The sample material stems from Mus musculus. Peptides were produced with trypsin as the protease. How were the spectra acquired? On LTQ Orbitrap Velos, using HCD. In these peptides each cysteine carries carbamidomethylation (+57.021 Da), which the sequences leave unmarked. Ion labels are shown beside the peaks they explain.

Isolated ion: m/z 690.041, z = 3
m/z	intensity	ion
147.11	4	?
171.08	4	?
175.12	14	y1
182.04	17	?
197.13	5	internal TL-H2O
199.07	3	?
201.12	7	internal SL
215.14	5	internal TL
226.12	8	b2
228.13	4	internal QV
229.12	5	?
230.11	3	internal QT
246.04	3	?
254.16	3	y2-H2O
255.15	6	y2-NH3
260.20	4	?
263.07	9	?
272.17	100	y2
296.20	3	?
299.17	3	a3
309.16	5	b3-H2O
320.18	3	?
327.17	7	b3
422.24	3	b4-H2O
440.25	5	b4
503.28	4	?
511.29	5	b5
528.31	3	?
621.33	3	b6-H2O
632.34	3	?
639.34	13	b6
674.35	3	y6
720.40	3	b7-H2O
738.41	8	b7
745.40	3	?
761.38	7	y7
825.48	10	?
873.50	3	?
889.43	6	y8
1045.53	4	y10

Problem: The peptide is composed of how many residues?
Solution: Residues: 20.

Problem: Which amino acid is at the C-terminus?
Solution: Residue: arginine (R).

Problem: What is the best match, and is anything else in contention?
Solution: PQTLAQVLTAGVQSSLSDPR
Estimated confidence: almost certain

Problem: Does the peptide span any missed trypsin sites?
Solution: None were missed.

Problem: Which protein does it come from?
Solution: Retinol-binding protein 3 (Rbp3, P49194), residues 67 to 86.

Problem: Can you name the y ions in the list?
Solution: y1, y2, y6, y7, y8 and y10.

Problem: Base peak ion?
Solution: Peak at m/z 272.17, assigned y2: the last 2 residues (PR), charge 1+.